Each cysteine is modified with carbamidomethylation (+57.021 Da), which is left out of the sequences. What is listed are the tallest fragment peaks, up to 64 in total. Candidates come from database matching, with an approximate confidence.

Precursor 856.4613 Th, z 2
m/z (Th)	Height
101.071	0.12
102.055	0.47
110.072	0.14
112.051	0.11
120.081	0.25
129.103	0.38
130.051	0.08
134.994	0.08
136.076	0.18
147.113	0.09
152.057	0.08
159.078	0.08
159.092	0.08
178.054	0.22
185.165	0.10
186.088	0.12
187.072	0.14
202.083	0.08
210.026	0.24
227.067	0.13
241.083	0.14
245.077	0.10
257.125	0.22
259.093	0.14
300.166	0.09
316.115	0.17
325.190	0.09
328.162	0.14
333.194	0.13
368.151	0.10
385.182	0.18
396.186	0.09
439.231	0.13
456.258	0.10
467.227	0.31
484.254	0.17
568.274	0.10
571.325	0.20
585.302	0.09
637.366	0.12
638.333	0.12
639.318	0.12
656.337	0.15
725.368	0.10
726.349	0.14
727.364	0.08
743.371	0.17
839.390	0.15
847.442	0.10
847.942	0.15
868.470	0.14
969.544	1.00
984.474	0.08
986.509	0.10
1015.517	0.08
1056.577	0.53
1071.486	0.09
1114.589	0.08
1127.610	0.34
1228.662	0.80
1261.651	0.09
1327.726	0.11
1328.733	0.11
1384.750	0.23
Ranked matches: {"AANAGVTASPPTDLIWK": 0.99}
Modified residues: none | Monoisotopic mass: 1710.8941 Da | Mass error: +8.2 ppm | Share of listed intensity explained: 58% | Protein's organism: Homo sapiens | Measured neutral mass: 1710.908 Da | Residues the ladder does not order: A1-N3, P10-I15
Assignments: 147.113 is y1 | 333.194 is y2 | 969.544 is y8 | 1056.577 is y9 | 1127.610 is y10 | 1228.662 is y11 | 1327.726 is y12 | 1384.750 is y13 | 257.125 is b3 | 328.162 is b4 | 385.182 is b5 | 484.254 is b6 | 585.302 is b7 | 656.337 is b8 | 743.371 is b9 | 129.103 is y1-H2O | 467.227 is b6-NH3 | 568.274 is b7-NH3 | 638.333 is b8-H2O | 639.318 is b8-NH3 | 725.368 is b9-H2O | 726.349 is b9-NH3 | 300.166 is a4 | 456.258 is a6 | 847.442 is parent-H2O++ | 847.942 is parent-NH3++ | 159.078 is internal AS | 186.088 is internal AN | 159.092 is imm. W | 1328.733 is y12 13C

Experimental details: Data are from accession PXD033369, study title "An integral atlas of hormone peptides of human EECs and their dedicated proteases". Taxon: Homo sapiens. The sample: genotype: wild type. Digestion protease: trypsin. Instrument of acquisition: Orbitrap Exploris 480.